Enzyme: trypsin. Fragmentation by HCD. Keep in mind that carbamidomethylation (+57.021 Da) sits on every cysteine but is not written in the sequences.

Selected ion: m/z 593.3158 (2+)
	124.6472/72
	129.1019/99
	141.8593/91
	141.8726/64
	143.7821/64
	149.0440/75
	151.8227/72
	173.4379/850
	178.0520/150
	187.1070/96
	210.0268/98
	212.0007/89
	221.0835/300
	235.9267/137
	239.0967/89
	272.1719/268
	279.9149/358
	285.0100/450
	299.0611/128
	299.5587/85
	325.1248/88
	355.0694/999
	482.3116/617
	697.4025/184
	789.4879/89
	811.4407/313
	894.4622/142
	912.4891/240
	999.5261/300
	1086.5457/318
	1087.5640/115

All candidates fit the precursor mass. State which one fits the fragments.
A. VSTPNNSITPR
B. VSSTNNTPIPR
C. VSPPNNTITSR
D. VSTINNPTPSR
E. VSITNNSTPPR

B = VSSTNNTPIPR. Compare the matched b and y ions: 4 for A, 8 for B, 3 for C, 3 for D and 4 for E.

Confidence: 99%
Interpreted peaks: {"187.1070": "b2", "272.1719": "y2", "482.3116": "y4", "697.4025": "y6", "811.4407": "y7", "894.4622": "y8-H2O", "912.4891": "y8", "999.5261": "y9", "1086.5457": "y10"}